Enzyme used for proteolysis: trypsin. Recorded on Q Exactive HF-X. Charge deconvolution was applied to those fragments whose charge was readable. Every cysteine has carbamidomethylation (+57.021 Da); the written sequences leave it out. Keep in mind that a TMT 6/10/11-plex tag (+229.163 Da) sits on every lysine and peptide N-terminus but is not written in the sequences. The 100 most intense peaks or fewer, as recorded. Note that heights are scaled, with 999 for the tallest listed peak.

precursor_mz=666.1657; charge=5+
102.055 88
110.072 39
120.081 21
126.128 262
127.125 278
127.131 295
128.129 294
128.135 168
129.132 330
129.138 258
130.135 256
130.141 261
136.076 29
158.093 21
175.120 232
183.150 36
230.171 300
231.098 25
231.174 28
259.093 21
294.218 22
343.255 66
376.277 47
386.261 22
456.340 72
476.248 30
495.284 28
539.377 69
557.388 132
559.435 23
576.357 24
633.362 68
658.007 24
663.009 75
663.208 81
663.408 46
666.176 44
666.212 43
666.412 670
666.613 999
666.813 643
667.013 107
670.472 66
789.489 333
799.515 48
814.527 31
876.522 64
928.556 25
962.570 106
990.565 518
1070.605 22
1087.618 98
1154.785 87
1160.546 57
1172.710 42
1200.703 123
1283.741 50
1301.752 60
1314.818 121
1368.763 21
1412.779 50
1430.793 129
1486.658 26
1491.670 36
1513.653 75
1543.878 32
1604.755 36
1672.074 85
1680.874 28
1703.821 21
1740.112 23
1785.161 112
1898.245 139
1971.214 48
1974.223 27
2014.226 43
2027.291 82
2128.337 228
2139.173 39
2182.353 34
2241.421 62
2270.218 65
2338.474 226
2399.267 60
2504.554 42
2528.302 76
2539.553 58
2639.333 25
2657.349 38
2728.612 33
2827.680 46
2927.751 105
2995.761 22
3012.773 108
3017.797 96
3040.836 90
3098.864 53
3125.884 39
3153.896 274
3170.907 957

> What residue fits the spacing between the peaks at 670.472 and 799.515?
A residue mass of 129.043, that of glutamate (E), matches the observed gap of 129.043.

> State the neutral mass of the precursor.
M = (m/z − 1.00728) × 5 = 3325.792 Da.

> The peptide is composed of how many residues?
Peptide length = 22 residues.

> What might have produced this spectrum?
LITLEEEMTKYKPESEELTAER
Posterior probability: 0.99

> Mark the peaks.
immonium E = 102.055 | tag reporter = 126.128 | tag reporter = 127.125 | tag reporter = 127.131 | tag reporter = 128.129 | tag reporter = 128.135 | tag reporter = 129.132 | tag reporter = 129.138 | tag reporter = 130.135 | tag reporter = 130.141 | immonium Y = 136.076 | y_1-NH3 = 158.093 | y_1 = 175.120 | intact tag = 230.171 | intact tag M+1 = 231.174 | b_1 = 343.255 | b_2 = 456.340 | y_4 = 476.248 | b_3-H2O = 539.377 | b_3 = 557.388 | b_4 = 670.472 | b_5 = 799.515 | b_6 = 928.556 | y_10 = 1160.546 | y_12 = 1680.874 | y_14 = 2139.173 | y_15 = 2270.218 | y_16 = 2399.267 | y_17 = 2528.302 | y_18-H2O = 2639.333 | y_18 = 2657.349

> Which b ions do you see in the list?
b1, b2, b3, b4, b5 and b6.

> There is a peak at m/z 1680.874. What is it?
Assignment for m/z 1680.874: y_12, i.e. the last 12 residues (YKPESEELTAER), charge 1+.

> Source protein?
Protein disulfide-isomerase (P4HB, P07237), residues 317 to 338.